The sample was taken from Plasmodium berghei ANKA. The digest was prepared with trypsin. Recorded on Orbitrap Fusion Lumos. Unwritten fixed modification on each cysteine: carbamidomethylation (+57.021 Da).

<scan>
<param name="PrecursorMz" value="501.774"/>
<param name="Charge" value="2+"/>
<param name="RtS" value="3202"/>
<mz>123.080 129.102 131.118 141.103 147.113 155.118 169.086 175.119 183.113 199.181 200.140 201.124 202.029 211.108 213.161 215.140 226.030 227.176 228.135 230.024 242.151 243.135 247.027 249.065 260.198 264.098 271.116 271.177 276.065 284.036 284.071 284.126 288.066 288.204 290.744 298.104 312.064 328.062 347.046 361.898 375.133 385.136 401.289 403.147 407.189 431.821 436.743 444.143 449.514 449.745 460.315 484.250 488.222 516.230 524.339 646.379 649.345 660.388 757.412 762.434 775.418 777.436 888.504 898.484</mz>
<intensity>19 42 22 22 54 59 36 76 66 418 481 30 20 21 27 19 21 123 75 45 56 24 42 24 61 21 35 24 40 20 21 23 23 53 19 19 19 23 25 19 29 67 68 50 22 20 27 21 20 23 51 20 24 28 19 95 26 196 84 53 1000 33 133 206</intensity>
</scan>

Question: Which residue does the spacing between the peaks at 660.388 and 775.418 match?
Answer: The match is aspartate (D): gap 115.030, residue mass 115.027.

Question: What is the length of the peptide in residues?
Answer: The peptide is 8 residues long.

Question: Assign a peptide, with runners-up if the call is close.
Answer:
1. NIDCVLLR, 0.98

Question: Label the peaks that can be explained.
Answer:
| m/z | ion |
|---|---|
| 175.119 | y_1 |
| 288.204 | y_2 |
| 401.289 | y_3 |
| 660.388 | y_5 |
| 775.418 | y_6 |
| 888.504 | y_7 |
| 228.135 | b_2 |
| 271.177 | y_2-NH3 |
| 757.412 | y_6-H2O |
| 211.108 | b_2-NH3 |
| 200.140 | a_2 |
| 199.181 | LL-CO internal |
| 213.161 | VL internal |
| 227.176 | LL internal |
| 276.065 | DC internal |
| 375.133 | DCV internal |
| 488.222 | IDCV internal |

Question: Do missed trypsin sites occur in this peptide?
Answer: No site was missed.

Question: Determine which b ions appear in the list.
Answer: b2.